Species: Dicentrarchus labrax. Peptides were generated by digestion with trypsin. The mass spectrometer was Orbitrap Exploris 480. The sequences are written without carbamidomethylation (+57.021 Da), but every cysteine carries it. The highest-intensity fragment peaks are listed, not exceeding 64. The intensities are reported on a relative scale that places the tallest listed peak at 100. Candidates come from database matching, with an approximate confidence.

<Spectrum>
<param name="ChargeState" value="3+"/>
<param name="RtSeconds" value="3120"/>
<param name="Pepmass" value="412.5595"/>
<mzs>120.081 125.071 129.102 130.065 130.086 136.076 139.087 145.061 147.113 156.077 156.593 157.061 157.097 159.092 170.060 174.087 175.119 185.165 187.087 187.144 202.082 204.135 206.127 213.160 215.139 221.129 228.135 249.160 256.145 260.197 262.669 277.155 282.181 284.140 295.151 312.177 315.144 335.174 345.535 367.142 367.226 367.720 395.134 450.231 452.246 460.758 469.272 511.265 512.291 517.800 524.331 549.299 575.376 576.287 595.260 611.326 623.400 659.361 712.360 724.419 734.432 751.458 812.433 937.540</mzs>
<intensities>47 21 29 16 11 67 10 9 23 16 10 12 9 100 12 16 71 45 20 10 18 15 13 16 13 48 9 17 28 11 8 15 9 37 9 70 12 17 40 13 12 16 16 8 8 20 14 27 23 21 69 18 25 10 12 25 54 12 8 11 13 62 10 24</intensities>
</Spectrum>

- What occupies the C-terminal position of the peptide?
  Arginine (R)

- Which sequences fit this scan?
  GGSPWQVLVHR
Confidence: near certain

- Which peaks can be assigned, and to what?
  {"y1": 175.119, "y2": 312.177, "y2^2+": 156.593, "y3^2+": 206.127, "y4": 524.331, "y4^2+": 262.669, "y5": 623.400, "y6": 751.458, "y7": 937.540, "y7^2+": 469.272, "y8^2+": 517.800, "y8^3+": 345.535, "b3": 202.082, "y2-NH3": 295.151, "y6-NH3": 734.432, "y6-NH3^2+": 367.720, "y7-NH3^2+": 460.758, "b6-H2O": 595.260, "a3": 174.087, "int GS": 145.061, "int VL-CO": 185.165, "int VL": 213.160, "int QV": 228.135, "int PW-CO": 256.145, "int PW": 284.140, "int WQ": 315.144, "int PWQV": 511.265, "imm W": 159.092}